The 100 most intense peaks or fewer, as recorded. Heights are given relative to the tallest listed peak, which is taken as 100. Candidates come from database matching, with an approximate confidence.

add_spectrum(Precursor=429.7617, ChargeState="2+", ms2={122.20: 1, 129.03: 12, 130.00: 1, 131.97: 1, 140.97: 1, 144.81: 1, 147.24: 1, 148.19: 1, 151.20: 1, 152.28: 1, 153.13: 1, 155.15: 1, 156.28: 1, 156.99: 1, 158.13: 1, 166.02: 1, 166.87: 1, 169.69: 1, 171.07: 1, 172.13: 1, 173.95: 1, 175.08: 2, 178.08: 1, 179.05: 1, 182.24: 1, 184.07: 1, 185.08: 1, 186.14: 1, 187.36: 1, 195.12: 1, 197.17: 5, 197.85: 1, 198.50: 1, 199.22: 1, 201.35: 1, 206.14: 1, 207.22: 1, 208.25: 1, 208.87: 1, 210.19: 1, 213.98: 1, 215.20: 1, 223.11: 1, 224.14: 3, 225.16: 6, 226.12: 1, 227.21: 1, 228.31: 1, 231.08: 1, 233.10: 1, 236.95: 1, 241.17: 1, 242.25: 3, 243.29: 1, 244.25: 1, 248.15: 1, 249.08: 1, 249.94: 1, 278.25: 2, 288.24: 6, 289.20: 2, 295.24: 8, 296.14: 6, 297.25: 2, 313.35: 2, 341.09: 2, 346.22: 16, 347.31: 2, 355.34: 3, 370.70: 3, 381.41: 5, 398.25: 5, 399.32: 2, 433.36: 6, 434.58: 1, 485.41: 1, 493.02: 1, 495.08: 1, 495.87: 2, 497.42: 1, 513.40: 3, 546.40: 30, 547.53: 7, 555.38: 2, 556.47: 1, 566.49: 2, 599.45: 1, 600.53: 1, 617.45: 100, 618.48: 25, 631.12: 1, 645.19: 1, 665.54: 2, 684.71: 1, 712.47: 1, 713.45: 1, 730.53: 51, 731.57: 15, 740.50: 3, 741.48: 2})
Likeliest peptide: KLAISGGGR
Confidence in the match: 0.99
Molecular formula: C36H67N13O11 | Calculated monoisotopic mass: 857.5083 Da | Precursor error: +0.6 ppm | Explained intensity: 74% | Backbone bonds with an ion: 6 of 8 | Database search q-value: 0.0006 | From protein: Uncharacterized protein YtfP (ytfP, Q795R8) | Position in protein: 41-49 | Protein's organism: Bacillus subtilis | Residues whose order the peaks leave open: none
Identified fragments: 175.08 -> y1 | 224.14 -> b2-H2O | 225.16 -> b2-NH3 | 242.25 -> b2 | 295.24 -> b3-H2O | 313.35 -> b3 | 346.22 -> y4 | 433.36 -> y5 | 513.40 -> b5 | 546.40 -> y6 | 547.53 -> y6 isotope | 617.45 -> y7 | 618.48 -> y7 isotope | 730.53 -> y8 | 731.57 -> y8 isotope

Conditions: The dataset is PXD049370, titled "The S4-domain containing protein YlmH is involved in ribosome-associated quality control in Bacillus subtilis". Species of origin: Bacillus subtilis subsp. subtilis str. 168. Sample details: strain: 168; material: cells; medium: LB; extract: anti-FLAG affinity pull-down, in-gel tryptic digest. Proteolytic enzyme: trypsin. The instrument used was Q Exactive Plus. Fragment m/z values are accurate only to about 0.5.